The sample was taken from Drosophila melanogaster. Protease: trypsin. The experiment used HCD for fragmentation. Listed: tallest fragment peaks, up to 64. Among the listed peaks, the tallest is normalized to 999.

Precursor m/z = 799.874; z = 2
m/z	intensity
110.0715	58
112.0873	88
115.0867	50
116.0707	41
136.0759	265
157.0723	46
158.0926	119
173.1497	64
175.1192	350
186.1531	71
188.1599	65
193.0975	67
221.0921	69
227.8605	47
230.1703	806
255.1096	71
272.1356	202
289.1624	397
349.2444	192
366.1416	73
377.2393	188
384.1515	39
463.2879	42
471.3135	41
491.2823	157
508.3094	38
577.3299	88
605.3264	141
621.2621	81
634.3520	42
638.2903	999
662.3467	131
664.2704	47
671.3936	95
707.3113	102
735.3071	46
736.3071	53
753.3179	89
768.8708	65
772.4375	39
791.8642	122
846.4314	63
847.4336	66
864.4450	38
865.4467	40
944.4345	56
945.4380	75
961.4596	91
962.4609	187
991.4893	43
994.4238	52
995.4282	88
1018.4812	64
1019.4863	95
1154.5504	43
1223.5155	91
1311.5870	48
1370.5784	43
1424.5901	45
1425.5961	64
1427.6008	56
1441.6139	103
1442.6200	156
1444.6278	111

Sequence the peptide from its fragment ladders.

The neutral mass of the precursor (m/z 799.874, 2+) is 1597.733 Da.

The y series is read from the C-terminus and starts from water plus a proton (19.018):
y1 175.1192: +156.1014 = R
y2 289.1624: +114.0432 = N
y ion 638.2903: +349.1279 = a gap (could be W + Y, in either order)
y ion 753.3179: +115.0276 = perhaps D
y ion 994.4238: +241.1059 = an unread stretch
What remains between the final y ion and the whole peptide (MH+)? 604.32 = an unread stretch

b ladder as read from the N-terminus, with a proton (1.007) as the base:
b1 377.2393: +376.2320 = F with the terminal +229.16
b2 491.2823: +114.0430 = N
b3 605.3264: +114.0441 = N
b4 662.3467: +57.0203 = G
b6 846.4314: +184.0847 = a gap (could be P + S, in either order)
b7 961.4596: +115.0282 = perhaps D
b8 1018.4812: +57.0216 = G

b 1018.4812 plus y 289.1624 differs from the neutral mass plus two protons by 292.10 = a gap (could be E + Y, in either order)

Partial sequence: [+229.1629]-FNNG<184.0847><115.0282>G<292.10>NR.

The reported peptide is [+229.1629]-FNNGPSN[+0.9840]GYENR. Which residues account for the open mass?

184.0847 = PS (calculated 184.085)
115.0282 = N[+0.9840] (calculated 115.027)
292.10 = YE (calculated 292.106)
Calculated mass 1597.732 Da; observed 1597.733 Da.

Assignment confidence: confident
Matched peaks: 638.2903 -> y5, 230.1703 -> tag ion, 289.1624 -> y2, 175.1192 -> y1, 136.0759 -> imm(Y), 272.1356 -> y2-NH3, 349.2444 -> a1, 377.2393 -> b1, 491.2823 -> b2, 605.3264 -> b3, 662.3467 -> b4, 158.0926 -> y1-NH3, 961.4596 -> b7, 753.3179 -> y6, 112.0873 -> imm(R-NH3), 577.3299 -> a3, 621.2621 -> y5-NH3, 221.0921 -> int GY, 193.0975 -> int GY-CO, 847.4336 -> b6 iso1, 1018.4812 -> b8, 846.4314 -> b6, 944.4345 -> b7-NH3, 994.4238 -> y9, 735.3071 -> y6-H2O, 463.2879 -> a2, 634.3520 -> a4